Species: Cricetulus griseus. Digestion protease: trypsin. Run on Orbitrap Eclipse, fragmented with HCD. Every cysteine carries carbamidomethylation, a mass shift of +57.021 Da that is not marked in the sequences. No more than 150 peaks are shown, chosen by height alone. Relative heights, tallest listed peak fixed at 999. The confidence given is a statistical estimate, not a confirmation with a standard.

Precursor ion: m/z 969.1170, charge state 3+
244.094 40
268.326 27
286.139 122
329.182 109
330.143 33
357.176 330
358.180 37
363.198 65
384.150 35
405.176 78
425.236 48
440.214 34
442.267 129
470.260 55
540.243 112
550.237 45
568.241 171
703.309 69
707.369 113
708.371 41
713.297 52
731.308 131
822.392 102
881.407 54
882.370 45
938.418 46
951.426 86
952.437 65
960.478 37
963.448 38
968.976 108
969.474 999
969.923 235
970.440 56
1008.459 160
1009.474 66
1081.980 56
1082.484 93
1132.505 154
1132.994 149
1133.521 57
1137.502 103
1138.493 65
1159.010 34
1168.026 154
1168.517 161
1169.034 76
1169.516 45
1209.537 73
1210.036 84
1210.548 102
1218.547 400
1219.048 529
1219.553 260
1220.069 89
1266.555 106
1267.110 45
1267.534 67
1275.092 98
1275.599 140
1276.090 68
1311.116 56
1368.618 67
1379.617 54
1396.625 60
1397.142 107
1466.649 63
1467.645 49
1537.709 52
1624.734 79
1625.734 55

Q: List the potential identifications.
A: IGDAITATTWNHSASLEEGEDGTSVTSR (confidence 99%)

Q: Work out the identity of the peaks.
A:
1219.048 y23²⁺ 13C
1218.547 y23²⁺
357.176 b4
1219.553 y23²⁺ 13C2
1008.459 y10
1132.505 y21²⁺
1168.026 y22²⁺
1275.599 y24²⁺ 13C
442.267 a5
286.139 b3
707.369 y7
329.182 a4
1266.555 y12
1137.502 y11
822.392 y8
1275.092 y24²⁺
1082.484 y20²⁺ 13C
951.426 y9
1210.036 y23-H2O²⁺ 13C
1624.734 y16
1209.537 y23-H2O²⁺
952.437 y9 13C
363.198 y3
1466.649 y14
1396.625 y27²⁺
1081.980 y20²⁺
1625.734 y16 13C
470.260 b5
881.407 y17²⁺
1379.617 y13
1537.709 y15
1467.645 y14 13C
938.418 y18²⁺
708.371 y7 13C
244.094 int GDA
963.448 p-NH3³⁺
358.180 b4 13C
1159.010 y22-H2O²⁺